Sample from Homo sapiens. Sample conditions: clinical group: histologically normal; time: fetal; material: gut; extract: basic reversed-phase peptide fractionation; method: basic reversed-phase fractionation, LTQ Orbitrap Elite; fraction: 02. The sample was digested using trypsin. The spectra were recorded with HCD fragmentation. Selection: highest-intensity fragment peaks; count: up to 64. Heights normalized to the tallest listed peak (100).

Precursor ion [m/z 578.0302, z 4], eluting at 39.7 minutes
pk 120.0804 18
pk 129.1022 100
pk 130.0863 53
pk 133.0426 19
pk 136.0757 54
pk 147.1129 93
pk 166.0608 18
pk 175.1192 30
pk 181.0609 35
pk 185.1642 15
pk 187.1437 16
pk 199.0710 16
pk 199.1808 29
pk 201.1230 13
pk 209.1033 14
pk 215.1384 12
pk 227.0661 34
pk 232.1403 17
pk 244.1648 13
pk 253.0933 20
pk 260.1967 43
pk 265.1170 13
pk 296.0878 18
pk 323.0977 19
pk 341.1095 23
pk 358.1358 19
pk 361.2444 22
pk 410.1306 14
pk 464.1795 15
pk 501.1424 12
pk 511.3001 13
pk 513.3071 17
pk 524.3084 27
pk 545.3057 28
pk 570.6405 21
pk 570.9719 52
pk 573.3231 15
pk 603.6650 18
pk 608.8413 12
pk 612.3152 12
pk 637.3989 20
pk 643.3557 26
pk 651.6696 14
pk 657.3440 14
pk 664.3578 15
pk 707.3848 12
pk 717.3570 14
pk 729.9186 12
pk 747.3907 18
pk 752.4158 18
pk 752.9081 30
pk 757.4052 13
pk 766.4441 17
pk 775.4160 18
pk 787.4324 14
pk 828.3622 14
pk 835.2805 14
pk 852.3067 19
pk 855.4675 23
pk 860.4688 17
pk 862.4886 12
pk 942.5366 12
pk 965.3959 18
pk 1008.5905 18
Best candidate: [-17.0265]-QDNC[+57.0215]VHDLQAHNKEIYTIK
Assignment confidence: 99%
Modifications: cyclisation to pyroglutamate on the N-terminus and carbamidomethylation on C4; Elemental formula: C99H153N29O33S; Monoisotopic mass: 2308.0906 Da; Intensity explained: 56%; Bond coverage: 15 of 18; Protein match: F-box-like/WD repeat-containing protein TBL1XR1 (TBL1XR1, Q9BZK7); Protein positions: 380-398; Measured neutral mass: 2308.092 Da; Stretches of unproven order: Q1-D2, H6-D7, N12-K13
Fragment annotation: 129.1022: y1-H2O; 130.0863: y1-NH3; 133.0426: immonium C(cam); 136.0757: immonium Y; 147.1129: y1; 187.1437: internal TI-CO; 199.0710: a2; 209.1033: internal AH; 215.1384: internal TI; 227.0661: b2; 253.0933: internal HD; 260.1967: y2; 323.0977: b3-H2O; 341.1095: b3; 361.2444: y3; 501.1424: b4; 524.3084: y4; 570.6405: y14^3; 573.3231: y9^2; 603.6650: y15^3; 608.8413: y10^2; 637.3989: y5; 664.3578: y11-NH3^2; 766.4441: y6; 828.3622: b14-NH3^2; 835.2805: b7-NH3; 852.3067: b7; 855.4675: y14^2; 965.3959: b8; 1008.5905: y8